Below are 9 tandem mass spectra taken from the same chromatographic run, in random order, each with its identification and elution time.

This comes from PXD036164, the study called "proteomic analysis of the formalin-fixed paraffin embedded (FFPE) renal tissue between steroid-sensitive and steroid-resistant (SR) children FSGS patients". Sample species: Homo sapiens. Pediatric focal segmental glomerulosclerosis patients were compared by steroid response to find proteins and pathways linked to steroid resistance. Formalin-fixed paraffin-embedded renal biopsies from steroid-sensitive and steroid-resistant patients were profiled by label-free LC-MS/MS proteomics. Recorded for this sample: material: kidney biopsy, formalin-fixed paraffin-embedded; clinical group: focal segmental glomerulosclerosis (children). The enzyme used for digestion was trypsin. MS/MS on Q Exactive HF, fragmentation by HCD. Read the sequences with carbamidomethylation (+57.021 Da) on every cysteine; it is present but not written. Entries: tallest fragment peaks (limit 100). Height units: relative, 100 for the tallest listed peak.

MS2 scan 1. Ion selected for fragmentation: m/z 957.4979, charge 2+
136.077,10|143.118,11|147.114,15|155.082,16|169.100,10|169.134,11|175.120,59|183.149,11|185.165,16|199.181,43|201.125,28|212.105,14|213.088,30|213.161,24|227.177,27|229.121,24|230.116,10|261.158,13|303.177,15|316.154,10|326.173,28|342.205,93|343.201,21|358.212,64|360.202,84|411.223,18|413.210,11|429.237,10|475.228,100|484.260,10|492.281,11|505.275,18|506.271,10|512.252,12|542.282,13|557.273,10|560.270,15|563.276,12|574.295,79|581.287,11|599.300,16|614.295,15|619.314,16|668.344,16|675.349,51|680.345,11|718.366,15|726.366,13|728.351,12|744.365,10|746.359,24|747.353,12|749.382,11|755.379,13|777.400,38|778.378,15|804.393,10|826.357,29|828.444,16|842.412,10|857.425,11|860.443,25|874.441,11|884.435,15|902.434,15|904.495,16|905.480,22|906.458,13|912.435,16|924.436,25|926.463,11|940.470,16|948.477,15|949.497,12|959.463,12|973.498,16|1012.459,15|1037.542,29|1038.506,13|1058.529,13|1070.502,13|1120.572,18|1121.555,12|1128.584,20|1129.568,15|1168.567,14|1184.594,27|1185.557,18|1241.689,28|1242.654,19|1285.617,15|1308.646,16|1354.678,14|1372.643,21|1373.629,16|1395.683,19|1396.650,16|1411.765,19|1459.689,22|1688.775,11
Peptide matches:
- ILDLSSTFLM(ox)GTNFPNK: 0.99
Peak identities: b3 = 342.205; y3 = 358.212; a2 = 199.181; y7 = 777.400; y10 = 1184.594; b2 = 227.177; y8 = 924.436; y13 = 1459.689; y12 = 1372.643; y4 = 505.275; y5 = 619.314; y1 = 147.114; y14-NH3++ = 778.378; p-H2O++ = 948.477; y11 = 1285.617; y12-H2O = 1354.678; y2 = 261.158; internal DLS = 316.154; internal LDLS = 429.237
RT (min): 61.2

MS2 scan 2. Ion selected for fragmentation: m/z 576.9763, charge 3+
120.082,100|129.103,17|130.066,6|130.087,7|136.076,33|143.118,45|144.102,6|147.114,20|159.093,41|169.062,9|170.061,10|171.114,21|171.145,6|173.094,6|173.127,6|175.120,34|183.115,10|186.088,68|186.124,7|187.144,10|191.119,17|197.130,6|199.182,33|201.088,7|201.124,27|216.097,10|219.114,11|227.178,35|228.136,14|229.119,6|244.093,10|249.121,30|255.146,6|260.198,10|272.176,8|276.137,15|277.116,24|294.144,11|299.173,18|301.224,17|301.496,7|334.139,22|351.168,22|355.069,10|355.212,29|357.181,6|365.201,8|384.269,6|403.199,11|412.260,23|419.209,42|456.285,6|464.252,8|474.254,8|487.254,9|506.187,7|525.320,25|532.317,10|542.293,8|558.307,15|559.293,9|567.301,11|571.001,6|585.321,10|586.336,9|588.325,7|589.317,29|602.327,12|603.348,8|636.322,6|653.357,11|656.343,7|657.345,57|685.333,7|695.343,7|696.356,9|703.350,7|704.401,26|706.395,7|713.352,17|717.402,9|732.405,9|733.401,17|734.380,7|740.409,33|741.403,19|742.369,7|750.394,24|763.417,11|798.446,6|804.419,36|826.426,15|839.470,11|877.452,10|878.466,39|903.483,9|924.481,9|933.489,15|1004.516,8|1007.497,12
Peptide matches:
- AVGLEDQIVSQGIPM(ox)R: 0.99
Peak identities: a2 = 143.118; y3 = 419.209; y7 = 804.419; y1 = 175.120; y7-CH4SO = 740.409; y5 = 589.317; y3-CH4SO = 355.212; y5-CH4SO = 525.320; b2 = 171.114; b7 = 713.352; b8 = 826.426; b3 = 228.136; y8 = 903.483; b7-H2O = 695.343; a8 = 798.446
RT (min): 34.0

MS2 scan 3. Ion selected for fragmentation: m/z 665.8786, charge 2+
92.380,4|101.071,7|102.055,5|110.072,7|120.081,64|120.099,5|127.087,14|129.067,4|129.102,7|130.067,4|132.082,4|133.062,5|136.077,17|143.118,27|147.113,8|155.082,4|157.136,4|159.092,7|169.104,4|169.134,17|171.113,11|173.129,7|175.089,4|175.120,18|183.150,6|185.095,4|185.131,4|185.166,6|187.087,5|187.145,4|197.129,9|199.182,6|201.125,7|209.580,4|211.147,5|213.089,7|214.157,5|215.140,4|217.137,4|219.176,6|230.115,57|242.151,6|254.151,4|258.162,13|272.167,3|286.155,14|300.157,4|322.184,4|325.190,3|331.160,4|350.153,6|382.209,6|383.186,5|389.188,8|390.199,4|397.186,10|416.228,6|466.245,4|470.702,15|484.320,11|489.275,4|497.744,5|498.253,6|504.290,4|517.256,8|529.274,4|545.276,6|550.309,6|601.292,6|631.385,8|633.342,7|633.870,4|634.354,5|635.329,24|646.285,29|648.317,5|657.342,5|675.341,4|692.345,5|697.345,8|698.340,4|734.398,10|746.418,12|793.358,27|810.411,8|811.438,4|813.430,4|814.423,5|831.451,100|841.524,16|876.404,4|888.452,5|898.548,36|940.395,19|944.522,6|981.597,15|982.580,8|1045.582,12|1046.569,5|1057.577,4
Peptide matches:
- VWM(ox)GPIFPVIR: 0.99
Peak identities: imm. F = 120.081; y8 = 898.548; y1 = 175.120; y7 = 841.524; b2 = 286.155; a2 = 258.162; y9 = 1045.582; y4 = 484.320; y5 = 631.385; imm. W = 159.092; p-CH4SO++ = 633.870
RT (min): 60.1

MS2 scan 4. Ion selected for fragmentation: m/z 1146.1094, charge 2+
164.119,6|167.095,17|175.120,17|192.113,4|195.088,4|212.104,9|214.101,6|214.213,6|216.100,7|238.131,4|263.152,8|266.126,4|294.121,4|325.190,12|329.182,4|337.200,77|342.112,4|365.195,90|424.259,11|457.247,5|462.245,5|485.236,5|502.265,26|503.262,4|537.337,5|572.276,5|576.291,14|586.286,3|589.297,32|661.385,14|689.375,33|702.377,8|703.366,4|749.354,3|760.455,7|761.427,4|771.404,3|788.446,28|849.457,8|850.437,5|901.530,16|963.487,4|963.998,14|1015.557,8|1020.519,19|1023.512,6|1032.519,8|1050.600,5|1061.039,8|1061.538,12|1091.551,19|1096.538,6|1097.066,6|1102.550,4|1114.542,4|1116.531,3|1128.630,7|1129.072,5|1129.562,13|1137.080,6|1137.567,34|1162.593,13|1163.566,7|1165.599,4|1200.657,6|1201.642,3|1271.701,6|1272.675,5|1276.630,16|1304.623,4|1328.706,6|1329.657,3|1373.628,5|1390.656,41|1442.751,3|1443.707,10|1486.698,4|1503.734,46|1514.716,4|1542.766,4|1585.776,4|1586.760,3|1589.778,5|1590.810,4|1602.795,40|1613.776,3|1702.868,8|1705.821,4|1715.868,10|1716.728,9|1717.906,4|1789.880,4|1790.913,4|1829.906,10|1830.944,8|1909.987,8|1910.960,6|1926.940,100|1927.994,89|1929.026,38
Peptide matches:
- VAGHPNIVINNAAGNFISPTER: 0.99
Peak identities: b4 = 365.195; a4 = 337.200; y14 = 1503.734; y13 = 1390.656; y15 = 1602.795; p-NH3++ = 1137.567; b7 = 689.375; y5 = 589.297; b8 = 788.446; y4 = 502.265; y9 = 1020.519; y10 = 1091.551; y1 = 175.120; b9 = 901.530; y12 = 1276.630; b6 = 576.291; y18++ = 963.998; y11 = 1162.593; y20++ iso1 = 1061.538; internal PNI = 325.190; internal PNIV = 424.259; internal PN = 212.104; y20++ = 1061.039; y18-NH3 = 1909.987; y19++ = 1032.519; y7 = 849.457; y6 = 702.377; b10 = 1015.557; b12 = 1200.657; b14 = 1328.706; y19-H2O++ = 1023.512; p-H2O++ = 1137.080; b13 = 1271.701; y4-NH3 = 485.236; b5 = 462.245; y5-NH3 = 572.276; internal PNIVI = 537.337; y13-NH3 = 1373.628; internal GH = 195.088; internal AGH = 266.126; y8 = 963.487; y15-NH3 = 1585.776; b8-NH3 = 771.404; b15 = 1442.751
RT (min): 34.0

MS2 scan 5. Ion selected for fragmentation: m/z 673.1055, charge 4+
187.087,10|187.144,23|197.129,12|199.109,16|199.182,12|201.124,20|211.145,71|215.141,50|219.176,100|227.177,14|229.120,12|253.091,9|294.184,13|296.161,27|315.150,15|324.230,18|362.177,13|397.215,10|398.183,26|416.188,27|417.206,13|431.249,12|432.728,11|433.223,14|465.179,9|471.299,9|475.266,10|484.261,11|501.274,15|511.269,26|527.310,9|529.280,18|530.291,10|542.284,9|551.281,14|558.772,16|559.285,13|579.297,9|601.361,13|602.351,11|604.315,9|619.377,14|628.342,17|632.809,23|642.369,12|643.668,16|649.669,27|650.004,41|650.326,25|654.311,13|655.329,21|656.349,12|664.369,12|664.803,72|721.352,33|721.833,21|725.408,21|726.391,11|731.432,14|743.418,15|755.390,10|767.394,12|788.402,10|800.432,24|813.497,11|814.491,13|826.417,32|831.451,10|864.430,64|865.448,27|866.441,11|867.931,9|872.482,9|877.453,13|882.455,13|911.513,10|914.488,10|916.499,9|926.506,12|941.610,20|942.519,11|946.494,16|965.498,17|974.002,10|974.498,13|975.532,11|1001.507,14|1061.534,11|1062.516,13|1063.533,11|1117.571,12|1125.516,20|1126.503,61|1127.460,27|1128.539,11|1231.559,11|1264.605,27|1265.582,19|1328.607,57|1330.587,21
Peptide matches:
- AGWTIITPPTPIIPDDHPLWM(ox)SSK: 0.99
Peak identities: y11++ = 664.803; y7 = 864.430; y11 = 1328.607; y17+++ iso1 = 650.004; y12++ = 721.352; y14++ = 826.417; y11-CH4SO = 1264.605; b4 = 416.188; y17+++ = 649.669; b5-H2O = 511.269; b4-H2O = 398.183; y11-CH4SO++ = 632.809; b7-H2O = 725.408; internal PII = 324.230; b5 = 529.280; y17-NH3++ = 965.498; y9++ = 558.772; b3 = 315.150; b7 = 743.418; y14+++ = 551.281; y8 = 1001.507; y17++ iso1 = 974.498; y5 = 654.311; b6 = 642.369; y6 = 767.394; y7++ = 432.728; y10 = 1231.559; internal TPPT = 397.215; y17++ = 974.002; y15-H2O++ = 867.931; internal PDDH = 465.179
RT (min): 68.8

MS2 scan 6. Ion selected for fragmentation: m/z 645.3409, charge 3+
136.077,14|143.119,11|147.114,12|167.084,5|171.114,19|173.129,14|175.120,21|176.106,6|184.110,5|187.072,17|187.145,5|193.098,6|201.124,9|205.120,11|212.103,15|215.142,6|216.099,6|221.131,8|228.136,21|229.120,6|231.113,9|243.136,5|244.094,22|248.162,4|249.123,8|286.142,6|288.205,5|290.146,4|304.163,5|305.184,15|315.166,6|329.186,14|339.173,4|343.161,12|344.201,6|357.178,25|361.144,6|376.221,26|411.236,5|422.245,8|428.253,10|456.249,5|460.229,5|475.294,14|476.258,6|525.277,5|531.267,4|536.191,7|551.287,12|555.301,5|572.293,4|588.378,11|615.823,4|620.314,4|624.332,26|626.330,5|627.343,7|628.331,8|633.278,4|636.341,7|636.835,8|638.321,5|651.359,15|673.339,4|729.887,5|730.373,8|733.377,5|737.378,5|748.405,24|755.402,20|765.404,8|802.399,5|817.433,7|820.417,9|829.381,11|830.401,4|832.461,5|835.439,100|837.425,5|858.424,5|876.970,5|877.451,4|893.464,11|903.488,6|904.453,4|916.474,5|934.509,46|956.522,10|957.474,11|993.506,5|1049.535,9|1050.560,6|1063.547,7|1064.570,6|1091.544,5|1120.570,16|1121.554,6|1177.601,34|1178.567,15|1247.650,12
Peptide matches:
- FTLNPNPTGVQNPHIER: 0.99
Peak identities: y11++ = 624.332; y1 = 175.120; y5 = 651.359; y11 = 1247.650; y7 = 893.464; b2-H2O = 231.113; y9 = 1049.535; y6 = 765.404; b2 = 249.123; a2 = 221.131; b3-H2O = 344.201; b4 = 476.258; y13++ = 729.887; y2 = 304.163; b5-H2O = 555.301; y9++ = 525.277; y11-NH3++ = 615.823
Looks chimeric with: LGGEVSCLVAGTK, 2+, precursor 645.85. Ions: y1 = 147.114; b2 = 171.114; b3 = 228.136; y2 = 248.162; y3 = 305.184; b4 = 357.178; y4 = 376.221; b5 = 456.249; y6 = 588.378; y7 = 748.405; y8 = 835.439; y9 = 934.509; y10 = 1063.547; y11 = 1120.570; y12 = 1177.601
RT (min): 25.7

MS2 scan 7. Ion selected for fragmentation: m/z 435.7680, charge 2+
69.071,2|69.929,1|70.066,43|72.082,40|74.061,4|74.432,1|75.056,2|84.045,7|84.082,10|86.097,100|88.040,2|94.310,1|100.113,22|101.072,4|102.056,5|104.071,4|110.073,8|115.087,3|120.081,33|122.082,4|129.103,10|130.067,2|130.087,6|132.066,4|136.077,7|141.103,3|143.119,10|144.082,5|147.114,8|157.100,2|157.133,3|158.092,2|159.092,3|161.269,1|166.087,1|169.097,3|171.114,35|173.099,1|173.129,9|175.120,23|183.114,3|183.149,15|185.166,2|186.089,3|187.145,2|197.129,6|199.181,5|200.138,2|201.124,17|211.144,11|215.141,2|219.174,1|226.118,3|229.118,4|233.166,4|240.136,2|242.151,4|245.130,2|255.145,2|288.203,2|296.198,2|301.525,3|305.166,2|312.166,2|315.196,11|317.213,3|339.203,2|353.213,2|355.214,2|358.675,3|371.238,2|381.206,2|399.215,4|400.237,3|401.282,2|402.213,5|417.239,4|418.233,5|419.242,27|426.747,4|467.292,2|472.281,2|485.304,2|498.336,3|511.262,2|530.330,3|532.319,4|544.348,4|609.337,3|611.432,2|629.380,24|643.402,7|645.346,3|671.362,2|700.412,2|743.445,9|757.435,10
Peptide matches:
- LGAPLPFR: 0.99
Peak identities: imm. L/I = 86.097; imm. P = 70.066; b2 = 171.114; imm. F = 120.081; y3 = 419.242; y5 = 629.380; y1 = 175.120; internal PL-CO = 183.149; internal PL = 211.144; y5++ = 315.196; a2 = 143.119; y7 = 757.435; y3-NH3 = 402.213; y4 = 532.319; b3 = 242.151; internal AP-CO = 141.103; internal AP = 169.097; internal GAP = 226.118; y1-NH3 = 158.092; y6 = 700.412; internal PF = 245.130; b4 = 339.203; y2-NH3 = 305.166
RT (min): 34.2

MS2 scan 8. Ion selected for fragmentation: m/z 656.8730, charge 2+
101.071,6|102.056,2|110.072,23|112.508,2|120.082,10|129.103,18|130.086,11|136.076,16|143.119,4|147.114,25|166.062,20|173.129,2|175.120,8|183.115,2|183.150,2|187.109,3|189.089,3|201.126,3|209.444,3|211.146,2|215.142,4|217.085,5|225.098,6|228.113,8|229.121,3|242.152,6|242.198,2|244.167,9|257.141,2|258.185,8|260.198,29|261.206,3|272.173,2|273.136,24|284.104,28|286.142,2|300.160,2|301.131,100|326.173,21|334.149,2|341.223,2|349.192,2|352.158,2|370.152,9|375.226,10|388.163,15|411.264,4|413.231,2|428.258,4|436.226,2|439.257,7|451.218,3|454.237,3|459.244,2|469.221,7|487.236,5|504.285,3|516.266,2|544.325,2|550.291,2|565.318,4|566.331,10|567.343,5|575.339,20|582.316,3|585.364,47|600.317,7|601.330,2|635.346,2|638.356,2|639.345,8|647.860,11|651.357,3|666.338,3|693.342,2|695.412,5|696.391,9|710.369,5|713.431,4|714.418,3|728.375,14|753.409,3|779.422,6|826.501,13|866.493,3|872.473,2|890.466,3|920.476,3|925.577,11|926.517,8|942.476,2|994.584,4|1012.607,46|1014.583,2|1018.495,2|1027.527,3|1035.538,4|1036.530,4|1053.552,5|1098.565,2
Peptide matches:
- YHSVLQPLDIK: 0.99
Peak identities: b2 = 301.131; y5 = 585.364; y9 = 1012.607; y2 = 260.198; y1 = 147.114; a2 = 273.136; imm. H = 110.072; internal PLD = 326.173; y10++ = 575.339; y1-H2O = 129.103; imm. Y = 136.076; b3 = 388.163; b6 = 728.375; y7 = 826.501; p-H2O++ = 647.860; y8 = 925.577; y1-NH3 = 130.086; y3 = 375.226; y10-H2O++ = 566.331; b3-H2O = 370.152; y6-NH3 = 696.391; b5 = 600.317; internal PLDI = 439.257; b4-H2O = 469.221; internal HS = 225.098; internal LQ = 242.152; imm. Q = 101.071; b6-H2O = 710.369; b4 = 487.236; y6-H2O = 695.412; b9-H2O = 1035.538; internal SV = 187.109; internal LD-CO = 201.126; internal LD = 229.121; internal VLQ = 341.223; internal PL-CO = 183.150; internal PL = 211.146
RT (min): 29.4

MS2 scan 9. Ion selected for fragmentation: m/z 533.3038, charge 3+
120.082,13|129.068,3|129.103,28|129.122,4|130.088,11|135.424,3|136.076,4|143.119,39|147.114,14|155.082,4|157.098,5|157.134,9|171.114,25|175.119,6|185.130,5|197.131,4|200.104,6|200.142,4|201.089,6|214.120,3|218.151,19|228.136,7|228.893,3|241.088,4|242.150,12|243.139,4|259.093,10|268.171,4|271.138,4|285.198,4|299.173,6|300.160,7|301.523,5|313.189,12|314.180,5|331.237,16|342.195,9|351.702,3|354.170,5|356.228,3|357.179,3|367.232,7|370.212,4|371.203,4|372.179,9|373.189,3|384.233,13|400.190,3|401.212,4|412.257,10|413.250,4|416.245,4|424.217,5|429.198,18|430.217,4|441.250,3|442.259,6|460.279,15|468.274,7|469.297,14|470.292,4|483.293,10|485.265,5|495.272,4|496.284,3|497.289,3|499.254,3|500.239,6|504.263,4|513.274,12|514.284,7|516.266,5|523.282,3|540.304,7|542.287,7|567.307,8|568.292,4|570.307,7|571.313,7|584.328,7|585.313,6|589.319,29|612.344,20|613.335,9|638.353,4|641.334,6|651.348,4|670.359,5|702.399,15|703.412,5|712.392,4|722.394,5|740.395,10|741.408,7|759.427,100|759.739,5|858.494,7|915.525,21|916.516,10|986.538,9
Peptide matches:
- VAGALAEAGVGLEEIAK: 0.99
Peak identities: y7 = 759.427; a2 = 143.119; y5 = 589.319; y1-H2O = 129.103; b2 = 171.114; y9 = 915.525; b7 = 612.344; y2 = 218.151; internal GLEE = 429.198; y3 = 331.237; y6 = 702.399; y4 = 460.279; y1 = 147.114; internal GAL = 242.150; internal AGAL = 313.189; y1-NH3 = 130.088; b6 = 483.293; internal EE = 259.093; b9 = 740.395; b5 = 412.257; internal AL-CO = 157.134; internal LEE = 372.179; y10 = 986.538; b3 = 228.136; y7-H2O = 741.408; y5-H2O = 571.313; y8 = 858.494; internal AE = 201.089; b4 = 299.173; internal AGA = 200.104; y4-H2O = 442.259; y12-NH3++ = 585.313; internal LEE-H2O = 354.170; y10-NH3++ = 485.265; internal GV = 157.098; b9-H2O = 722.394; internal AL = 185.130; a3 = 200.142; internal GVG = 214.120; internal AG = 129.068; internal EAGV = 357.179; y6++ = 351.702
RT (min): 47.7